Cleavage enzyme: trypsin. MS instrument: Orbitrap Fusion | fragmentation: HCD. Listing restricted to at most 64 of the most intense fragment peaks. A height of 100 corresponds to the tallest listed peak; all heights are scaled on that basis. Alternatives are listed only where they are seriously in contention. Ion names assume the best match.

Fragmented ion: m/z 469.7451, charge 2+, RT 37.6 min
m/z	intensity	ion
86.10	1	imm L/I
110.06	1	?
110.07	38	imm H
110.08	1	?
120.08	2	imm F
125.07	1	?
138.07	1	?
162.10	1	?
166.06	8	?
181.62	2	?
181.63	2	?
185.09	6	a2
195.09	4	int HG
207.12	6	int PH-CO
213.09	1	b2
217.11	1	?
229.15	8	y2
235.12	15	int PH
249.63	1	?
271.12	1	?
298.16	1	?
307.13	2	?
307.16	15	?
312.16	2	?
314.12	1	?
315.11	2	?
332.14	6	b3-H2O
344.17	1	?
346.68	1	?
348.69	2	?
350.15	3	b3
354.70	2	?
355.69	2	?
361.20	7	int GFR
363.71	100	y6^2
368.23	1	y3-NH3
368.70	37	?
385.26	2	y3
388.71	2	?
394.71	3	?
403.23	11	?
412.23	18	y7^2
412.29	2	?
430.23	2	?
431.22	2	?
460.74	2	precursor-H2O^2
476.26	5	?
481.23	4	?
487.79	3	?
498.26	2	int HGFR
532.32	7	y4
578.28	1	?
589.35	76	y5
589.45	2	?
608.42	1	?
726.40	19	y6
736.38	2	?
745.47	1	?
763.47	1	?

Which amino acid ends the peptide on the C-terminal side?
Leucine or isoleucine, L/I.

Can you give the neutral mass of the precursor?
937.476 Da, calculated as (m/z − 1.00728) × 2.

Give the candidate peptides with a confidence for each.
DPHGFRPL, probability 0.99